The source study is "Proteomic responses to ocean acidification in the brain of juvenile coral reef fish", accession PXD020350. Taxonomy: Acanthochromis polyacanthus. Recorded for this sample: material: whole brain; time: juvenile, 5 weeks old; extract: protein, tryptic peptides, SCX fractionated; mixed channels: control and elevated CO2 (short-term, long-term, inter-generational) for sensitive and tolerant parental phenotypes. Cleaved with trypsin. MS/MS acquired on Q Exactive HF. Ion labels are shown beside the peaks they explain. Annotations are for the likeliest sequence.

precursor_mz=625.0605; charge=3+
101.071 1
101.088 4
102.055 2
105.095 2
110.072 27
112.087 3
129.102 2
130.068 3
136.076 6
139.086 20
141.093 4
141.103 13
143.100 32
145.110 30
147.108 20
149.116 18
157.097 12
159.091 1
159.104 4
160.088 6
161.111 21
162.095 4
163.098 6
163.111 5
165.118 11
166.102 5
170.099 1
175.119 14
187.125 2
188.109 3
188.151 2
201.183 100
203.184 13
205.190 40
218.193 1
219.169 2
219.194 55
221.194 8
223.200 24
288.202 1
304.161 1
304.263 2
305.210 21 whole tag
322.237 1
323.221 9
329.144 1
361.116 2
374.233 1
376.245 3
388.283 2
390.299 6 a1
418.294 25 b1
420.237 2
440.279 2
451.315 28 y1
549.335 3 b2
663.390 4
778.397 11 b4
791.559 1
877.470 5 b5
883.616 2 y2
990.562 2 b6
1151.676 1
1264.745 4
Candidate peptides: {"(itraq8)-IMNDVIK(itraq8)K(itraq8)": "90%"}
Monoisotopic mass: 1872.1635 Da | Explained intensity: 15% | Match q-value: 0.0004 | Measured neutral mass: 1872.160 Da